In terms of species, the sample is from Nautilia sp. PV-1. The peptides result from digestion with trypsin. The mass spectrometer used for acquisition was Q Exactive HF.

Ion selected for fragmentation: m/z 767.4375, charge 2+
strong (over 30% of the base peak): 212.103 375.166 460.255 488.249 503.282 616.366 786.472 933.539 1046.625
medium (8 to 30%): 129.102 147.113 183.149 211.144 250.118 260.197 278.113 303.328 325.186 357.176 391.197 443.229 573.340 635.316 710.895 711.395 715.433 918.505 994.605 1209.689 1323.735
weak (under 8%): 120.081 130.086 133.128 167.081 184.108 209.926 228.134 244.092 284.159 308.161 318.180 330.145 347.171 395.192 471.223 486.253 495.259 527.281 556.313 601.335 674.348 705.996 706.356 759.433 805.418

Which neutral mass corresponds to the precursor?
1532.860 Da. Working: subtract the proton mass 1.00728 from the m/z, then multiply by 2.

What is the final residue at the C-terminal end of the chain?
K (lysine).

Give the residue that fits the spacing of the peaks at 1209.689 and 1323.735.
The separation is 114.046, consistent with asparagine (N) at residue mass 114.043.

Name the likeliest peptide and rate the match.
LPNYIFAVINELK
P(correct): 99%
Other contenders: n/a

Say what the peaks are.
F immonium 120.081; y1-H2O 129.102; y1-NH3 130.086; y1 147.113; a2 183.149; internal-PN-CO 184.108; b2 211.144; internal-PN 212.103; internal-IN 228.134; internal-NE 244.092; internal-NY-CO 250.118; y2 260.197; internal-NY 278.113; b3-NH3 308.161; internal-FAV 318.180; b3 325.186; internal-INE 357.176; internal-PNY 375.166; internal-NYI 391.197; a4 460.255; b4-NH3 471.223; y4-NH3 486.253; b4 488.249; internal-YIFA 495.259; y4 503.282; a5 573.340; b5 601.335; y5 616.366; internal-PNYIF 635.316; internal-PNYIFA 706.356; y12(2+) 710.895; y12(2+)+i 711.395; y6 715.433; y7 786.472; b8 918.505; y8 933.539; y9 1046.625; y10 1209.689; y11 1323.735

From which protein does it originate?
Aspartate amino transferase (NAMH_0469, B9L8C9, Nautilia profundicola), residues 10 to 22.